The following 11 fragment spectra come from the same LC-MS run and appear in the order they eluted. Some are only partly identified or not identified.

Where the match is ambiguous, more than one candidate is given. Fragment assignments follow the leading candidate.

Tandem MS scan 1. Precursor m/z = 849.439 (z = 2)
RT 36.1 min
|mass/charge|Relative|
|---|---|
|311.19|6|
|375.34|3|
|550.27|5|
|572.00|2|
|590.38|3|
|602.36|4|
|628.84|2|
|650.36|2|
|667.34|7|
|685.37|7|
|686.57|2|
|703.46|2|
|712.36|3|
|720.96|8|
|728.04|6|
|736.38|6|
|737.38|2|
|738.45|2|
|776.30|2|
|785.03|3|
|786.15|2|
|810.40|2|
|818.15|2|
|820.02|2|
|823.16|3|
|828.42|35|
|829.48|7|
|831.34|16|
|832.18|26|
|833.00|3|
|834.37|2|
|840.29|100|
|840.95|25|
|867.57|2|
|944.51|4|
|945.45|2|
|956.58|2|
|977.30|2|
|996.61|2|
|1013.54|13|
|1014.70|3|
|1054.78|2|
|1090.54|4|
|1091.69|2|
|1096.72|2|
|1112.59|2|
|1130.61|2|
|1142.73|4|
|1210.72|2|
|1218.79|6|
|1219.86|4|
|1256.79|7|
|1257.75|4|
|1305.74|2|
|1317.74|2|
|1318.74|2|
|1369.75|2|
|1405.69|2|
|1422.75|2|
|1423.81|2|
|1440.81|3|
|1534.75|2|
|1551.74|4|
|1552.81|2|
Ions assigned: 375.34 y3 +VEK; 602.36 y5 +NI; 828.42 y7 +PE; 956.58 y8 +K; 1013.54 y9 +G; 1142.73 y10 +E; 1256.79 y11 +N; 628.84 y11^2; 1440.81 y13 +AL; 720.96 y13^2; 785.03 y14^2 +Q; 685.37 b6; 311.19 b3-H2O; 667.34 b6-H2O; 840.29 parent-H2O^2; 686.57 b6 iso1; 829.48 y7 iso1; 1014.70 y9 iso1; 1257.75 y11 iso1
Potential peptides:
1. Q(deam)QALNEGKPENIVEK (75%)
2. QQ(deam)ALNEGKPENIVEK (25%)
The doubt is over which residue is modified.

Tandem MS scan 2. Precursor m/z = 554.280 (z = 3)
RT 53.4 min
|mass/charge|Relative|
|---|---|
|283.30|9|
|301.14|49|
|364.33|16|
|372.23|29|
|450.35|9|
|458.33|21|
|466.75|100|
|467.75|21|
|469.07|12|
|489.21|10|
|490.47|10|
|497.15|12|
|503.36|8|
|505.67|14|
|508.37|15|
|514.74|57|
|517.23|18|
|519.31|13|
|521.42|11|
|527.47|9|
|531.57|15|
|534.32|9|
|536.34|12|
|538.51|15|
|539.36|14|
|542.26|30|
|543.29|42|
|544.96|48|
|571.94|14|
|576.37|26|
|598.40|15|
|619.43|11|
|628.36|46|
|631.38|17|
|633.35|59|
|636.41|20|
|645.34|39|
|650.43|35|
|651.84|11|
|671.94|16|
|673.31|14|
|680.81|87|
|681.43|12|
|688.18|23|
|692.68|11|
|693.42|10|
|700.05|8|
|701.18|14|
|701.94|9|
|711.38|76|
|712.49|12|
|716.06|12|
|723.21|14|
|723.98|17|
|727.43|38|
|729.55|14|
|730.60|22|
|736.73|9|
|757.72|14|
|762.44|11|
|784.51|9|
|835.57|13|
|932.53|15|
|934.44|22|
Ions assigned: none made
Potential peptides: no reliable match

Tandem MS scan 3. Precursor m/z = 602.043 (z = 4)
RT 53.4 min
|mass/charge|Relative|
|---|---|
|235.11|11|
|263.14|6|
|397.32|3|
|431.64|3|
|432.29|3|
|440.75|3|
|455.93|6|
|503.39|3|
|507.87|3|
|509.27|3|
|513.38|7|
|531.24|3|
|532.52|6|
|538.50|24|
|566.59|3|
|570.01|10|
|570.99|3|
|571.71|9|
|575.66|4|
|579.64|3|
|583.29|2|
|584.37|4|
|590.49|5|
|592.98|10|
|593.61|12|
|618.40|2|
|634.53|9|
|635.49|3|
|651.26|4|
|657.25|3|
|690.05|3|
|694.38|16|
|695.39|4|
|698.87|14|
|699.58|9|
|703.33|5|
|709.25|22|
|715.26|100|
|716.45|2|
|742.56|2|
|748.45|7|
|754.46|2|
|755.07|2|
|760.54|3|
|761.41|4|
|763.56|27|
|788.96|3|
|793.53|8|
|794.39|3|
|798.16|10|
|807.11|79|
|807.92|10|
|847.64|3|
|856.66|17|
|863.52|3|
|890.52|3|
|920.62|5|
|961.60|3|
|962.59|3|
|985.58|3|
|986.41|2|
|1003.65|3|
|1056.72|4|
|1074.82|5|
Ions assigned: 698.87 y11^2; 763.56 y12^2 +E; 807.11 y13^2 +S; 538.50 y13^3; 856.66 y14^2 +V; 571.71 y14^3; 920.62 y15^2 +Q; 715.26 y18^3 +SSE; 263.14 b2 +YV; 694.38 b6; 793.53 b7 +V; 798.16 y13-H2O^2; 709.25 y18-H2O^3; 235.11 a2; 570.01 b10^2 or y9^2; 634.53 y10^2 or b11^2; 695.39 b6 iso1; 794.39 b7 iso1
Potential peptides:
1. YVSSEQVSEEEIN(deam)HEREVLK (95%)

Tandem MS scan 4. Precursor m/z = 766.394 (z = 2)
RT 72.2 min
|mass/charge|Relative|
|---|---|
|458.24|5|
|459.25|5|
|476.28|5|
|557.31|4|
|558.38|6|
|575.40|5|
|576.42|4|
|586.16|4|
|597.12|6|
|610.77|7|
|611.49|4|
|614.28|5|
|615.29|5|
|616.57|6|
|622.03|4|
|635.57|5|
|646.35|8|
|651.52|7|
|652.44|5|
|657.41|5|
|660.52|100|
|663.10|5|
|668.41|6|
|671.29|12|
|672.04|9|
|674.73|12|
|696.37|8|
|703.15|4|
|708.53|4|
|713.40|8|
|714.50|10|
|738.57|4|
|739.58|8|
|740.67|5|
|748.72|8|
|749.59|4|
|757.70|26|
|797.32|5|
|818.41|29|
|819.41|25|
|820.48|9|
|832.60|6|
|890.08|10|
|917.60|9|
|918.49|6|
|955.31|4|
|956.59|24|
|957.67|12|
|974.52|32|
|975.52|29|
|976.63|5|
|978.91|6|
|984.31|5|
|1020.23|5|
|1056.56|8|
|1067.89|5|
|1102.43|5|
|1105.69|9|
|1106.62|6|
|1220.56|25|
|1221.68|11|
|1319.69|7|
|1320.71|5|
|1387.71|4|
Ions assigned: 476.28 y4; 575.40 y5 +V; 646.35 y6 +A; 818.41 y8 +GD; 917.60 y9 +V; 974.52 y10 +G; 1105.69 y11 +M; 1220.56 y12 +N(deam); 610.77 y12^2; 1319.69 y13 +V; 660.52 y13^2; 714.50 b7; 1056.56 b11; 458.24 y4-H2O; 557.31 y5-H2O; 956.59 y10-H2O; 696.37 b7-H2O; 757.70 parent-H2O^2; 918.49 y9 iso1; 957.67 y10-H2O iso1; 1106.62 y11 iso1; 1221.68 y12 iso1; 1320.71 y13 iso1
Potential peptides:
1. IVVN(deam)MGVGDAVQNSK (90%)

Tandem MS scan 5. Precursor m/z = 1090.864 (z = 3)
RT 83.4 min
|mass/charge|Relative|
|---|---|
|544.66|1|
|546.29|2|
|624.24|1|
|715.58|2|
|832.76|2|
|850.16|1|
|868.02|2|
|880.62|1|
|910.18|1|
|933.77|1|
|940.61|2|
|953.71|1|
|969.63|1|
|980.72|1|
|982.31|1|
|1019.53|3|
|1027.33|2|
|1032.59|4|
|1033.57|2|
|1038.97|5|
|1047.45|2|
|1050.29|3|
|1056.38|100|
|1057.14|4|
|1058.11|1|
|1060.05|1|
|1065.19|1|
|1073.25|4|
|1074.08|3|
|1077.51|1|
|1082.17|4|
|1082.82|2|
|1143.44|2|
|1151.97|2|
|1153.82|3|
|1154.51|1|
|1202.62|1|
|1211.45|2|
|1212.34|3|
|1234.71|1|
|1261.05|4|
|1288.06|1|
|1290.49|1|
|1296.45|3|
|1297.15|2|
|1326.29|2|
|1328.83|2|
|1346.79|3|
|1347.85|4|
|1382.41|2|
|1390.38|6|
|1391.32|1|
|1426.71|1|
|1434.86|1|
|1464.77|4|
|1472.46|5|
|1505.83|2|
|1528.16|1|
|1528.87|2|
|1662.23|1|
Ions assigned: 715.58 y13^2; 940.61 y17^2; 1032.59 y19^2 +PS; 1153.82 y21^2 +NQ; 1211.45 y22^2 +D; 1296.45 y24^2 +AV; 1346.79 y25^2 +T; 1390.38 y26^2 +S; 1505.83 b28^2
Potential peptides:
1. SQIYSTAVDNQPSVDVHVLQ(deam)GERPMAADNK (60%)
2. SQIYSTAVDNQPSVDVHVLQGERPMAADN(deam)K (10%)
The doubt is over which residue is modified.

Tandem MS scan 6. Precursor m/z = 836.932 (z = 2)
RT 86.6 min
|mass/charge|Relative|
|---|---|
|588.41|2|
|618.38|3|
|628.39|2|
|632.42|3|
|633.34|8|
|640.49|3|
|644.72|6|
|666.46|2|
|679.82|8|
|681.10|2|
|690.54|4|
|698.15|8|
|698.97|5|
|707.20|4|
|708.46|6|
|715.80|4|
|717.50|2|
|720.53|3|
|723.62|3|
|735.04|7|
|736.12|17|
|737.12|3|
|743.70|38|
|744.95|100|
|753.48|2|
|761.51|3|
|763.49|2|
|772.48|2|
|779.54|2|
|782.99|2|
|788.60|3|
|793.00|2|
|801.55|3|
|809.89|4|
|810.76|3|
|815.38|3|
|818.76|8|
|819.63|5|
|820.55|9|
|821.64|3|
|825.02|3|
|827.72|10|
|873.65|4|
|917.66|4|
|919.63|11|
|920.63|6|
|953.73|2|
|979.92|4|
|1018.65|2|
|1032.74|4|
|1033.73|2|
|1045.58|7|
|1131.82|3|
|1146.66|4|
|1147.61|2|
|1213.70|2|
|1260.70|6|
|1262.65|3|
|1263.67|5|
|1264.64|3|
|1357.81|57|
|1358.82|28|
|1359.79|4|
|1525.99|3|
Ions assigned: 618.38 y5; 717.50 y6 +V; 788.60 y7 +A; 917.66 y8 +E; 1045.58 y10 +GA; 1146.66 y11 +T; 1260.70 y12 +N; 744.95 y14^2 +PM; 628.39 b6; 736.12 y14-H2O^2; 827.72 parent-H2O^2; 1147.61 y11 iso1
Potential peptides:
1. ALPMNTGAEAVE(cam)TALK (65%)
2. ALPMNTGAEAVETALK(cam) (10%)
The doubt is over which residue is modified.

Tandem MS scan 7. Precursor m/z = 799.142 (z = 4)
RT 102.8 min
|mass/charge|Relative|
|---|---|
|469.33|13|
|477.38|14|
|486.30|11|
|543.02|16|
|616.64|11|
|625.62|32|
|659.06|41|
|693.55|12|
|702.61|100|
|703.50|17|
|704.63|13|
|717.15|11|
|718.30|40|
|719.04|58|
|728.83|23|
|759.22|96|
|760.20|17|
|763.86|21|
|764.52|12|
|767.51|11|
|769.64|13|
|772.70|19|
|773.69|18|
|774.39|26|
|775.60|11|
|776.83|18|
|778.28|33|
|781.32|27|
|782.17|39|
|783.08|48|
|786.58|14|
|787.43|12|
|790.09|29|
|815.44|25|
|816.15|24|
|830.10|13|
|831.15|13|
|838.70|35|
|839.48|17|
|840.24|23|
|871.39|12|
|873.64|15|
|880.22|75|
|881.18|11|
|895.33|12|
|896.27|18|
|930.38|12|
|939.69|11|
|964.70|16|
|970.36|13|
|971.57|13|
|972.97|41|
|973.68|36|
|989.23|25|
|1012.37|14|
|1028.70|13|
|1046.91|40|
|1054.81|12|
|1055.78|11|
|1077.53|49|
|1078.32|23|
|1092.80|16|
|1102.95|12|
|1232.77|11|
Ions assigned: 702.61 y13^2; 759.22 y14^2 +L; 815.44 y15^2 +L; 880.22 y16^2 +E; 972.97 y17^2 +W; 1046.91 y18^2 +F; 625.62 b12^2; 718.30 b13^2 +W; 783.08 b14^2 +E; 896.27 b16^2 +LL; 939.69 b17^2 +S; 659.06 y12^2 or b18^3; 989.23 b10 or y27^3
Potential peptides:
1. NN(deam)GGGHLNHSLFWELLSPNSEEKGTVVEK (65%)
2. NNGGGHLN(deam)HSLFWELLSPNSEEKGTVVEK (10%)
3. N(deam)NGGGHLNHSLFWELLSPNSEEKGTVVEK (10%)
The doubt is over which residue is modified.

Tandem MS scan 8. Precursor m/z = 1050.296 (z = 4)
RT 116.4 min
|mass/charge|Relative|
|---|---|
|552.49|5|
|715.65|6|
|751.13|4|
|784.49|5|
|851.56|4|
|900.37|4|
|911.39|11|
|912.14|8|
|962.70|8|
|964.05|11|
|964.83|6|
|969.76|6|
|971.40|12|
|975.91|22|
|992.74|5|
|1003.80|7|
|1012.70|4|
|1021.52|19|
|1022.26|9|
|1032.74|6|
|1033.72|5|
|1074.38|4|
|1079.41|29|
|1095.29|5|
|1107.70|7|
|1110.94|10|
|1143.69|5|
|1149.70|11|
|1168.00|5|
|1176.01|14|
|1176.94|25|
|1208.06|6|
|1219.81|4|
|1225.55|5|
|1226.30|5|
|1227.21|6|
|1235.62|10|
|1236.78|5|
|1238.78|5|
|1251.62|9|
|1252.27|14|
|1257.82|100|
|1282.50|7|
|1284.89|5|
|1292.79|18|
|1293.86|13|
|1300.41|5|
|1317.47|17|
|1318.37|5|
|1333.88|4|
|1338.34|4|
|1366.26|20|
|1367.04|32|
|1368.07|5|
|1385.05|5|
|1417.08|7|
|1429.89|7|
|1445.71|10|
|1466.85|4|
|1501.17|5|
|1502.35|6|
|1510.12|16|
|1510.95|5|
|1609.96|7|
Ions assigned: none made
Potential peptides: not identified

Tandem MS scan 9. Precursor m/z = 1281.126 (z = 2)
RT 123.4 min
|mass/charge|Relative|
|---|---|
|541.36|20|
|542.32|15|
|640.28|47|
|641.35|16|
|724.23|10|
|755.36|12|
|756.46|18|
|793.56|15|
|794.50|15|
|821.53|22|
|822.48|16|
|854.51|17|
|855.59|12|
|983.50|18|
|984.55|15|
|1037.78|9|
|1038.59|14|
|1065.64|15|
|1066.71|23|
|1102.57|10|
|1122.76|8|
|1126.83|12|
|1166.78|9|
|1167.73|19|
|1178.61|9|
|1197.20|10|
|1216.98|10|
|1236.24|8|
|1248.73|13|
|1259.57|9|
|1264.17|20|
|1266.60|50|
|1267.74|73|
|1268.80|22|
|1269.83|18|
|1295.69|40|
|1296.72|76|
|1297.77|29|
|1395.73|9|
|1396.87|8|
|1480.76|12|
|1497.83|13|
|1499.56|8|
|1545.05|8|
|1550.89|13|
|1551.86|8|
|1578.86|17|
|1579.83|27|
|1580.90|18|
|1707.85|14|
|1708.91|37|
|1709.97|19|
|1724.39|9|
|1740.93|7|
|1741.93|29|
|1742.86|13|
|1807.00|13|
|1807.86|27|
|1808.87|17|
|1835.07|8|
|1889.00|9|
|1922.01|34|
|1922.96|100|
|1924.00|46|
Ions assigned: 541.36 y4; 640.28 y5 +V; 755.36 y6 +D; 854.51 y7 +V; 983.50 y8 +E; 1266.60 y11 +PSV; 1395.73 y12 +E; 1740.93 y15 +PFT; 821.53 b6; 1065.64 b8 +PF; 1166.78 b9 +T; 1295.69 b10 +E; 1578.86 b13 +PSV; 1707.85 b14 +E; 1807.00 b15 +V; 1922.01 b16 +D; 793.56 a6; 1267.74 a10; 1550.89 a13; 641.35 y5 iso1; 1396.87 y12 iso1
Potential peptides:
1. (cam)-LRPSYFPFTEPSVEVDVSC(cam)FK (35%)

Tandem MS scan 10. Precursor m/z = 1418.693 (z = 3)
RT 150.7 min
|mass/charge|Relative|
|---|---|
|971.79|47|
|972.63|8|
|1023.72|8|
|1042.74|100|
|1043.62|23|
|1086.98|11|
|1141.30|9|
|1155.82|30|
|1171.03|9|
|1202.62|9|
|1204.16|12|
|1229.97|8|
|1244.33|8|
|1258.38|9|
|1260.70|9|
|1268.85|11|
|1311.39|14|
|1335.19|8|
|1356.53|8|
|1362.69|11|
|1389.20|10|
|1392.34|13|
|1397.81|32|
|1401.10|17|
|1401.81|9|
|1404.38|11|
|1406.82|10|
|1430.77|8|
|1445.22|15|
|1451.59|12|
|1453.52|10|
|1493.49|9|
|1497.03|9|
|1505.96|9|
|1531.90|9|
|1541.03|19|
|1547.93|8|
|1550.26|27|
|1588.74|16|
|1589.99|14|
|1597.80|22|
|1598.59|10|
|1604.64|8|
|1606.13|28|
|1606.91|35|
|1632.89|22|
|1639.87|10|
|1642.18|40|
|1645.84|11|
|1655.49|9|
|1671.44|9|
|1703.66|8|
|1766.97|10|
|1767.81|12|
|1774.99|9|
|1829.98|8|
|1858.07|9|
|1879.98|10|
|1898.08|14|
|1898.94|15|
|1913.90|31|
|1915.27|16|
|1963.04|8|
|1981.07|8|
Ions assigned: 971.79 y9; 1042.74 y10 +A; 1155.82 y11 +I; 1268.85 y12 +L; 1397.81 y13 +E; 1497.03 y14 +V; 1858.07 y17 +EMT; 1023.72 b10; 1766.97 b17; 1913.90 b18 +M(ox); 1550.26 b29^2; 1606.91 b30^2 +I; 1642.18 b31^2 +A; 1981.07 b38-H2O^2; 1597.80 y15 or b30-H2O^2; 972.63 y9 iso1; 1043.62 y10 iso1; 1767.81 b17 iso1
Potential peptides:
1. TTDVTGVVHLPEGTEMVM(ox)PGDN(deam)VEMTVELIAPIAIEDGTR (55%)
2. TTDVTGVVHLPEGTEM(ox)VMPGDN(deam)VEMTVELIAPIAIEDGTR (20%)
The doubt is over which residue is modified.

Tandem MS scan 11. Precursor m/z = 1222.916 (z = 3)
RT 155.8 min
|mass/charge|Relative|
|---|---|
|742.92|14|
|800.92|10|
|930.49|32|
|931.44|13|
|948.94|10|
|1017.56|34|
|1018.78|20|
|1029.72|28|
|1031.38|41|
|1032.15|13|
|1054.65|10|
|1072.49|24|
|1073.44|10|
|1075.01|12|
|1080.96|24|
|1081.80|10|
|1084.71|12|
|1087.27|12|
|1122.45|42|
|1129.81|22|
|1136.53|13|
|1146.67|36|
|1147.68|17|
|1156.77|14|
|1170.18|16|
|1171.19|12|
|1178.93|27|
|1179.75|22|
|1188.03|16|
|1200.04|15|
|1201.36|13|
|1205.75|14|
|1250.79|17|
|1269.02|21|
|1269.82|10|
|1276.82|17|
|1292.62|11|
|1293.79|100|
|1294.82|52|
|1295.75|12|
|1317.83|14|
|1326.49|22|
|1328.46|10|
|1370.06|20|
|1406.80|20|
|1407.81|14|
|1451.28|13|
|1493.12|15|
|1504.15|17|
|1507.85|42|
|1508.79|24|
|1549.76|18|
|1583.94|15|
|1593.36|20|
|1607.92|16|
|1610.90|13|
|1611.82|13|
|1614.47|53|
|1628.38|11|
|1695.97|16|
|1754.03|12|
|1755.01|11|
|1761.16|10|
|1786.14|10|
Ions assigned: none made
Potential peptides: unassigned

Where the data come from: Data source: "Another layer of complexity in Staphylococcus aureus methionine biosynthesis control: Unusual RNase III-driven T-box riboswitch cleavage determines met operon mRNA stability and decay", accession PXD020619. The biological source of the sample is Staphylococcus aureus subsp. aureus str. Newman. Recorded for this sample: strain: Newman; material: cells; medium: chemically defined medium without methionine; treatment: methionine addition after methionine deprivation; dose: 10 mM methionine; time: 240 min after methionine addition; method: Orbitrap Elite, label-free. Digestion enzyme: trypsin. Peptide fragmentation: CID. Low-resolution MS/MS; allow 0.5 m/z on fragment masses.